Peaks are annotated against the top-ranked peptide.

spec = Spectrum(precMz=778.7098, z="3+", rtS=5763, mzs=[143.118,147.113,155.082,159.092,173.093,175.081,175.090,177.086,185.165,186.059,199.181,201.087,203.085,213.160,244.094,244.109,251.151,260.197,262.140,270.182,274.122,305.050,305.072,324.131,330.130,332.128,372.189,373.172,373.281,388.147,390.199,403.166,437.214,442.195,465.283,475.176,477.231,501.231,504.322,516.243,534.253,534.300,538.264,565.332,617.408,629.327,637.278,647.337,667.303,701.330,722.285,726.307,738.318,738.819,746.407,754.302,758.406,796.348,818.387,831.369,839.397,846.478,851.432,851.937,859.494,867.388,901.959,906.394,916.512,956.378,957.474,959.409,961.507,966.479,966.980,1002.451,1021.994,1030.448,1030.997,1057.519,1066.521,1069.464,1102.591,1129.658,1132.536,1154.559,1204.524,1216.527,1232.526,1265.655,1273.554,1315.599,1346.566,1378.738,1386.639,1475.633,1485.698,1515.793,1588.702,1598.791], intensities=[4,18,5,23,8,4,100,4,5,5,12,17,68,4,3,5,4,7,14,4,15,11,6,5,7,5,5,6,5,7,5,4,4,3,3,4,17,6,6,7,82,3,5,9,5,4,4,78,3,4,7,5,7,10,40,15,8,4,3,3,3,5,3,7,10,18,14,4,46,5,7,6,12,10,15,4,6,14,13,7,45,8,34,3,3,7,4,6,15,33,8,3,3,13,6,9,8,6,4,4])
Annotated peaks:
147.113 → y_1 +K
262.140 → y_2 +D
390.199 → y_3 +Q
477.231 → y_4 +S
534.253 → y_5 +G
647.337 → y_6 +L
746.407 → y_7 +V
859.494 → y_8 +L
916.512 → y_9 +G
1102.591 → y_10 +W
1265.655 → y_11 +Y
1378.738 → y_12 +L
1515.793 → y_13 +H
758.406 → y_13++
851.432 → y_15++ +GE
901.959 → y_16++ +T
966.479 → y_17++ +E
1030.997 → y_18++ +E
1066.521 → y_19++ +A
203.085 → b_2 +AM
274.122 → b_3 +A
403.166 → b_4 +E
956.378 → b_9
1069.464 → b_10 +L
1232.526 → b_11 +Y
1475.633 → b_13 +WG
738.318 → b_13++
1588.702 → b_14 +L
372.189 → y_3-H2O
373.172 → y_3-NH3
516.243 → y_5-H2O
629.327 → y_6-H2O
957.474 → y_17-H2O++
1021.994 → y_18-H2O++
1057.519 → y_19-H2O++
175.090 → a_2
173.093 → int AE-CO
185.165 → int LV-CO
201.087 → int AE
213.160 → int LV
244.094 → int QD
244.109 → int WG
251.151 → int HL
270.182 → int GLV
324.131 → int GEH
330.130 → int AEE
332.128 → int MAE
388.147 → int GSQD
437.214 → int GEHL
159.092 → immonium W
738.819 → b_13++ iso1
851.937 → y_15++ iso1
966.980 → y_17++ iso1
Best hit: AMAEETGEHLYWGLVLGSQDK
Confidence in the match: firm, 99%
Mods: none
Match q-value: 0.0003
Protein: Complement C4-B (C4b, P01029)
Position in protein: 1215-1235
Species: Mus musculus
Precursor neutral mass: 2333.108 Da

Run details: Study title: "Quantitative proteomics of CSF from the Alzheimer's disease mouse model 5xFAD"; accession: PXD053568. Origin (species): Mus musculus. The study tests how amyloid pathology in the 5xFAD Alzheimer's disease mouse model changes the cerebrospinal fluid proteome, using an improved CSF collection method. CSF from 7-month-old 5xFAD mice and wild-type littermates (n = 5 each) was analysed by label-free LC-MS/MS with both data-dependent and data-independent acquisition. 5 µL CSF digested with LysC/trypsin in ammonium bicarbonate with deoxycholate, reduced and alkylated, STAGE-tip C18 desalting; EASY-nLC 1000, 120 min gradient, Q Exactive HF, DDA and DIA; label-free quantification. Sample conditions: material: cerebrospinal fluid. The sample was digested using trypsin. Mass spectrometer Q Exactive HF, fragmentation HCD.